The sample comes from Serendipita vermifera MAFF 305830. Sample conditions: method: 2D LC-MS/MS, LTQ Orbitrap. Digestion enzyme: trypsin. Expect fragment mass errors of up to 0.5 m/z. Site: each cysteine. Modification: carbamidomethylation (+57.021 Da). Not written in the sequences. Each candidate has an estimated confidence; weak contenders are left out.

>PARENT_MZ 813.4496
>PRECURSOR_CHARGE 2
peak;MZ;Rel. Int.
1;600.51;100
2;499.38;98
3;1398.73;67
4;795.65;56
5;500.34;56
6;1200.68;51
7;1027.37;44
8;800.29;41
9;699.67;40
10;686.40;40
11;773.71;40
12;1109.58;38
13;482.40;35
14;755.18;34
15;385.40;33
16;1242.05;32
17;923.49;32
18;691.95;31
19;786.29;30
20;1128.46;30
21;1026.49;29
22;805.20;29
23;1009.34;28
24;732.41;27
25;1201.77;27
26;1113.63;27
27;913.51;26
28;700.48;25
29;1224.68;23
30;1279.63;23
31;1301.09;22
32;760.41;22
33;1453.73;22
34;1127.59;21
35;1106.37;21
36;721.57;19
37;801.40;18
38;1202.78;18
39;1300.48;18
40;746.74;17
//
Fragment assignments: y3 (385.40), y4 (499.38), y5 (600.51), y6 (699.67), y7 (800.29), y8 (913.51), y11 (1200.68), y13 (1398.73), b10 (1026.49), b11 (1127.59), b11-H2O (1109.58), b12-NH3 (1224.68), y7 iso1 (801.40), y11 iso1 (1201.77)
Best candidate: VQVVGDDLTVTNPLR
Posterior probability: 0.99
Chemical formula: C70H120N20O24
Calculated monoisotopic mass: 1624.8784 Da
Error: +3.8 ppm
Intensity explained: 44%
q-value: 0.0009
From protein: phosphopyruvate hydratase (M408DRAFT_9009, A0A0C3B9L0)
Position in protein: 318-332
Organism: Serendipita vermifera
Observed mass: 1624.885 Da
Residues the ladder does not order: V1-Q2, G5-D7, P13-R15